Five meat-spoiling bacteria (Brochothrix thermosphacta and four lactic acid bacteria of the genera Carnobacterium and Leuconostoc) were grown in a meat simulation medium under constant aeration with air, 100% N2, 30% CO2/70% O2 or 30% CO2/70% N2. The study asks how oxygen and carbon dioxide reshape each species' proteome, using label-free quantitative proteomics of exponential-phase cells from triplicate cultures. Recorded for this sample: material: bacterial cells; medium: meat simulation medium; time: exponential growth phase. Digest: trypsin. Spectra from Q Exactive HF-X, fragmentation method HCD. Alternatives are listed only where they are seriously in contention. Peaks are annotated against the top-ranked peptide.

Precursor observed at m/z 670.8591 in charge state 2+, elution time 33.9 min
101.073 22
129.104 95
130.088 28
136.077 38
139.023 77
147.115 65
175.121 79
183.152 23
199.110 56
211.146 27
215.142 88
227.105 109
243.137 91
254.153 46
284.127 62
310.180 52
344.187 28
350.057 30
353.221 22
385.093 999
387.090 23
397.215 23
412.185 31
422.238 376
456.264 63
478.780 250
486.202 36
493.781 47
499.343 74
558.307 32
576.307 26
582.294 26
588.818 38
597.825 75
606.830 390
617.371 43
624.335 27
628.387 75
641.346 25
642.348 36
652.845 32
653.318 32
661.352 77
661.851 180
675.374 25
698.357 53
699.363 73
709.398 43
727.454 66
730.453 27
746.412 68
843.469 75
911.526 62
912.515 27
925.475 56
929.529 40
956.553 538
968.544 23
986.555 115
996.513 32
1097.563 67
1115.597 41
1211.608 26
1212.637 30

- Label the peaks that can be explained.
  {"175.12": "y(1)", "499.34": "y(4)", "628.39": "y(5)", "727.45": "y(6)", "929.53": "y(7)", "986.56": "y(8)", "493.78": "y(8)++", "1115.60": "y(9)", "558.31": "y(9)++", "606.83": "y(10)++", "642.35": "y(11)++", "412.19": "b(5)", "911.53": "y(7)-H2O", "456.26": "y(7)-H2O++", "968.54": "y(8)-H2O", "597.83": "y(10)-H2O++", "101.07": "a(2)", "661.85": "parent-H2O++", "284.13": "int PEG", "486.20": "int PEGW(ox)"}

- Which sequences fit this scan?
  GAPEGW(ox)VEPVKR (probable)

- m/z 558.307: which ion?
  The m/z 558.307 peak is y(9)++, meaning the last 9 residues (EGWVEPVKR), charge 2+.

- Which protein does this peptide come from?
  Large ribosomal subunit protein uL16 (rplP, A0AB35G080, Leuconostoc gelidum), residues 88 to 99.

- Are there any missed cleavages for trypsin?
  Count: 1. Location: after K11.